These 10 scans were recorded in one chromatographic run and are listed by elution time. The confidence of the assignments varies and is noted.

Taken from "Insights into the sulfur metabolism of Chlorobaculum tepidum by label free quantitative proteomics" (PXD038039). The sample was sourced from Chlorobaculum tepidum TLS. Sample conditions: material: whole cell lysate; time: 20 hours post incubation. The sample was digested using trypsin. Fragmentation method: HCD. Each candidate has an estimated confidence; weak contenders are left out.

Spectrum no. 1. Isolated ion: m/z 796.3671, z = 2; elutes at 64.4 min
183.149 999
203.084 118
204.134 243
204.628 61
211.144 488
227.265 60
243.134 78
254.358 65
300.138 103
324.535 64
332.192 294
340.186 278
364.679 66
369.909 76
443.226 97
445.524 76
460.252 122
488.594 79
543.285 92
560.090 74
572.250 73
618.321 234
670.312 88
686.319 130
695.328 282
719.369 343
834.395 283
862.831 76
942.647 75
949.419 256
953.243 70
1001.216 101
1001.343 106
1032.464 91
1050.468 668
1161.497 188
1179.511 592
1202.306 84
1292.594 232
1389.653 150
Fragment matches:
183.149,PL-28 internal
1050.468,y11
1179.511,y12
211.144,PL internal
719.369,y8
332.192,y4
834.395,y9
695.328,y14^2
340.186,PLE internal
949.419,y10
204.134,y2
618.321,y7
1292.594,y13
1161.497,y12-18
1389.653,y14
686.319,y14-18^2
460.252,y5
203.084,b2
300.138,b3
443.226,y5-17
543.285,y6-18
1032.464,y11-18
243.134,LE internal
Assignment: AMPLETDDTGTQGAGK
Match confidence: 99%
Chemical formula: C64H106N18O27S
Species: Chlorobaculum tepidum
Measured neutral mass: 1590.720 Da

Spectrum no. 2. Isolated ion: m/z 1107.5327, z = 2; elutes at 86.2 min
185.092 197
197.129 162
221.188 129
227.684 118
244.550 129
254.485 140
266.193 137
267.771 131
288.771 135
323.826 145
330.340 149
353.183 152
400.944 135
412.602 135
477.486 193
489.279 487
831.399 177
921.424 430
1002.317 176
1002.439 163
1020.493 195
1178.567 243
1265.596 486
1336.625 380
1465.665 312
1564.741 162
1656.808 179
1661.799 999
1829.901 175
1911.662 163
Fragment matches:
1661.799,y17
489.279,y5
1265.596,y13
921.424,y9
1336.625,y14
1465.665,y15
1178.567,y12
185.092,PS internal
1020.493,y10
831.399,y17^2
1829.901,y19
1564.741,y16
197.129,PV internal
353.183,APSP internal
Assignment: EAPSPAPVEASSAVSTEN[Deamidated]GSGIR
Match confidence: 90%
Chemical formula: C91H148N26O38
Species: Chlorobaculum tepidum
Measured neutral mass: 2213.051 Da

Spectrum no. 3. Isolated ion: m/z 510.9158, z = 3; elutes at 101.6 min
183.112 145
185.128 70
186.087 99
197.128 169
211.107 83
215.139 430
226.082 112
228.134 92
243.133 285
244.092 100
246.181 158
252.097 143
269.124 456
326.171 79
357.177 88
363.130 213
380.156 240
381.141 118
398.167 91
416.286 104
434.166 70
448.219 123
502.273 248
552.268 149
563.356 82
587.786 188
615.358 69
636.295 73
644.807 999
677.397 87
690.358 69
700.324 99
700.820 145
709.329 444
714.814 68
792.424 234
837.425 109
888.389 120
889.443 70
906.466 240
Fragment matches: none made
Assignment: unidentified
Measured neutral mass: 1529.726 Da

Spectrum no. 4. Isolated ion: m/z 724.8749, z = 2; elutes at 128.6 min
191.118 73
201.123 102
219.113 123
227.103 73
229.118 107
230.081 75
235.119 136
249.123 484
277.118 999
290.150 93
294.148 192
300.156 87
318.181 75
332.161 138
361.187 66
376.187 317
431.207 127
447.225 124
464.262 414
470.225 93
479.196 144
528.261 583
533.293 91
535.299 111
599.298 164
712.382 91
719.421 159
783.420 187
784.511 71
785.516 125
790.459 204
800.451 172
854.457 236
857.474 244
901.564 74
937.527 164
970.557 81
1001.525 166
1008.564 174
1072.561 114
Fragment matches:
277.118,b2
528.261,y4
249.123,a2
464.262,y4-64
376.187,b3
854.457,y8
790.459,y8-64
294.148,y2
783.420,y7
1008.564,y10-64
1001.525,y9
937.527,y9-64
599.298,y5
719.421,y7-64
235.119,PH internal
431.207,y3
447.225,b4
219.113,AF internal
1072.561,y10
535.299,y5-64
229.118,EV internal
201.123,EV-28 internal
290.150,AFA internal
712.382,y6
300.156,EVA internal
318.181,VAF internal
191.118,AF-28 internal
361.187,AFAA internal
Assignment: FEVAFAALAPHM[Oxidation]K picked at isotope +1
Match confidence: 99%
Chemical formula: C68H102N16O17S
Species: Chlorobaculum tepidum
Measured neutral mass: 1447.735 Da (M+1 peak)

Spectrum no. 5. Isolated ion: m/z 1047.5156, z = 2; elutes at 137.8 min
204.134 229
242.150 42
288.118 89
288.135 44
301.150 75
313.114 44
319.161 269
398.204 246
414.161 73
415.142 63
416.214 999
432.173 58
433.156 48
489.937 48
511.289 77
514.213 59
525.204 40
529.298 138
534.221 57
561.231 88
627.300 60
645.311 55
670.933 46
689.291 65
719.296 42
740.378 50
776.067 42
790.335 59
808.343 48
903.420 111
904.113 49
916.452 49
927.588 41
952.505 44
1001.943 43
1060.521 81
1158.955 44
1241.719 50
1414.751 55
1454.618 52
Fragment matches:
416.214,y4
319.161,y3
398.204,y4-18
204.134,y2
529.298,y5
903.420,b10-18
561.231,b6-18
1060.521,y10
301.150,y3-18
414.161,b5-18
790.335,b9-18
432.173,b5
1414.751,y14
433.156,SDET internal
808.343,b9
719.296,b8-18
242.150,GAL internal
Assignment: TGGTDFTGALISDETVLPN[Deamidated]GK
Match confidence: 90%
Chemical formula: C90H144N22O35
Species: Chlorobaculum tepidum
Measured neutral mass: 2093.017 Da

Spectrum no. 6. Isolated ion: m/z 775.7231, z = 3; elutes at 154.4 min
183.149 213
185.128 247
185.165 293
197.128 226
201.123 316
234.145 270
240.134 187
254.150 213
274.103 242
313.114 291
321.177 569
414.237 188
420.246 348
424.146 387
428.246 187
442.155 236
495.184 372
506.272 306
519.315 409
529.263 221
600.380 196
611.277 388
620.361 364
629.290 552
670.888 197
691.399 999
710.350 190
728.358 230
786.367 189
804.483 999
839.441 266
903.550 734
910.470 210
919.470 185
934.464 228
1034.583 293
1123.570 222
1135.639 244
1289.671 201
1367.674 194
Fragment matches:
691.399,y7
804.483,y8
903.550,y9
321.177,y3
629.290,b7
519.315,y5
611.277,b7-18
620.361,y6
420.246,y4
201.123,VT internal
1034.583,y10
234.145,y2
185.128,LA internal
1135.639,y11
442.155,b5-17
728.358,b8
710.350,b8-18
Assignment: QADGSAVVTMNDTMVLATVVSSK picked at isotope +1
Match confidence: 98%
Chemical formula: C96H166N26O36S2
Species: Chlorobaculum tepidum
Measured neutral mass: 2324.147 Da (M+1 peak)

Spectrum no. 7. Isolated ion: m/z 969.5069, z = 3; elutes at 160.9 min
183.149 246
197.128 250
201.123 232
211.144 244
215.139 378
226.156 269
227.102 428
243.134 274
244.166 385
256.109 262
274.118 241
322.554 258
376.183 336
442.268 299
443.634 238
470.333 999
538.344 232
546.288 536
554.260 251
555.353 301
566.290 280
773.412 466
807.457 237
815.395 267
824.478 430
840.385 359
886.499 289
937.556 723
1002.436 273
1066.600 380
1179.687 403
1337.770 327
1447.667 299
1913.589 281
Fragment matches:
937.556,y8
824.478,y7
1179.687,y10
1066.600,y9
1337.770,y12
566.290,b6-64
807.457,y7-17
538.344,y4
Assignment: GKPEAM[Oxidation]PEHFTIDVSALELGQTLHIR picked at isotope +1
Match confidence: 60%
Measured neutral mass: 2905.499 Da (M+1 peak)

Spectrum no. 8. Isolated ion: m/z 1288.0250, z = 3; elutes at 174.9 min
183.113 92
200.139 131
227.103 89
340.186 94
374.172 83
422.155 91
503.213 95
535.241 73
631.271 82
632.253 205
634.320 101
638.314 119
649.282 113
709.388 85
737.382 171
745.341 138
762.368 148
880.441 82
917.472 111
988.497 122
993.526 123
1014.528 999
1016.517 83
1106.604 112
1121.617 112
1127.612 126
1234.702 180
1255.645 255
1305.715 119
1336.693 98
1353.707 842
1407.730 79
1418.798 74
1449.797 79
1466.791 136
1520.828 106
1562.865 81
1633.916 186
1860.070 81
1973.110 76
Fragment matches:
1014.528,y9
1353.707,y12
632.253,b5-17
762.368,b6
745.341,b6-17
1466.791,y13
200.139,a2
1127.612,y10
638.314,PPSVQE internal
649.282,b5
917.472,y8
634.320,y5
503.213,b4-17
340.186,PEI internal
422.155,YEE internal
227.103,PE internal
374.172,b3-17
631.271,b5-18
535.241,YEEL internal
Assignment: QVYEELLASGAIKPKPEIDEALLPELPPSVQEVMK picked at isotope +1
Match confidence: 60%
Measured neutral mass: 3861.053 Da (M+1 peak)

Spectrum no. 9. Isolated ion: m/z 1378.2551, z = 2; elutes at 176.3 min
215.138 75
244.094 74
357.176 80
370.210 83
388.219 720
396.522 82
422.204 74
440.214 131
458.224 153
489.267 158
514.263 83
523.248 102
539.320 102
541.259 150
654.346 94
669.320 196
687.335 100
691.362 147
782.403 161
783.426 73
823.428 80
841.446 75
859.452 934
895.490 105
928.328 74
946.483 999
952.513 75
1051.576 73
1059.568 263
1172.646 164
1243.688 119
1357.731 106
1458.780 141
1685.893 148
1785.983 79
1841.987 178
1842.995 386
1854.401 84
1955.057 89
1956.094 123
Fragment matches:
946.483,y10
859.452,y9
388.219,y4
1842.995,y19+i
1059.568,y11
669.320,b8-18
1841.987,y19
1172.646,y12
782.403,b9-18
489.267,y5
458.224,b5
1685.893,y17
691.362,y7
1458.780,y15
440.214,b5-18
1243.688,y13
1357.731,y14
895.490,b10-18
687.335,b8
370.210,y4-18
357.176,b4
215.138,LT internal
952.513,b11-18
841.446,y9-18
244.094,b3
1051.576,b12-18
Assignment: GADLTGATLIGVNLTNALISPATTTPSGK picked at isotope +1
Match confidence: 99%
Chemical formula: C119H204N32O42
Species: Chlorobaculum tepidum
Measured neutral mass: 2754.496 Da (M+1 peak)

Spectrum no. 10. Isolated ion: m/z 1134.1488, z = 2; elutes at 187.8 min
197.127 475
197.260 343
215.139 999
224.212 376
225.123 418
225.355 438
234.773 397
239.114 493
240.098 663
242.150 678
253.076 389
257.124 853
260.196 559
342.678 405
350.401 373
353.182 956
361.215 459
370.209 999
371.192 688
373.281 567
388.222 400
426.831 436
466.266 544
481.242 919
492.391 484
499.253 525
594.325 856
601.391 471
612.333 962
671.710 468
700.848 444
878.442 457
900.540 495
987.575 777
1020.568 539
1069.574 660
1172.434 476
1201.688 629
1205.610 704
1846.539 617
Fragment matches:
370.209,IQQ internal
215.139,a2
612.333,b5
353.182,b3-18
481.242,b4-18
594.325,b5-18
987.575,y9
371.192,b3
373.281,y3
260.196,y2
499.253,b4
900.540,y8
601.391,y5
225.123,b2-18
Assignment: EIQQLIEIVNVSALDEVIIK picked at isotope +1
Match confidence: 90%
Chemical formula: C102H176N24O33
Species: Chlorobaculum tepidum
Measured neutral mass: 2266.283 Da (M+1 peak)